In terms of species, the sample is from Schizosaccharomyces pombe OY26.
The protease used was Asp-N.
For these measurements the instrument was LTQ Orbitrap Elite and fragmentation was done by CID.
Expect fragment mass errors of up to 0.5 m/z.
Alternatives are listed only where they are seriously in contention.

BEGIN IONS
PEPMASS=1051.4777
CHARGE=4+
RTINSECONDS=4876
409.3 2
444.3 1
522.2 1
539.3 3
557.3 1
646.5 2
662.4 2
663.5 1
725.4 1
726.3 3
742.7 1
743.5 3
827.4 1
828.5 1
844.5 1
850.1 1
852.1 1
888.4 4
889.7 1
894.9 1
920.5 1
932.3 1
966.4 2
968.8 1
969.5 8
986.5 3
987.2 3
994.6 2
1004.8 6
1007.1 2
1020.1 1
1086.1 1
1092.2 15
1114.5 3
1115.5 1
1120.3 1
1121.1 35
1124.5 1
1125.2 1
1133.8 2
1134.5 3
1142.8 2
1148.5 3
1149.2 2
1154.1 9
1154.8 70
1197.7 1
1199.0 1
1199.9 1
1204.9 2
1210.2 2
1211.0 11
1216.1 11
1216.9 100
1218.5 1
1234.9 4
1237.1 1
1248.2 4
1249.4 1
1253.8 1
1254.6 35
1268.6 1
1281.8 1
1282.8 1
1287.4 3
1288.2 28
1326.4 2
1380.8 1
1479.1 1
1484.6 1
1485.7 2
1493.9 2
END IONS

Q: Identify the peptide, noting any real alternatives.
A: DNLTLWTSDAEYNQSAKEEAPAAAAASENEHPEPKESTT (99%)

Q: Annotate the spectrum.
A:
b5-H2O: 539.3
y6: 662.4
y6 iso1: 663.5
b6-NH3: 726.3
b6: 743.5
y8: 888.4
y20^2: 1004.8
y22^2: 1133.8
b20^2: 1134.5
y10: 1154.8

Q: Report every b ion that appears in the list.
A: b6 and b20.

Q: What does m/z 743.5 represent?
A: It is b6 at m/z 743.5: the first 6 residues (DNLTLW), charge 1+.

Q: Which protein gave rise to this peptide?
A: Checkpoint signal transducer rad25 (rad25, P42657), residues 227 to 265.

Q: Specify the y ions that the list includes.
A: y6, y8, y10, y20 and y22.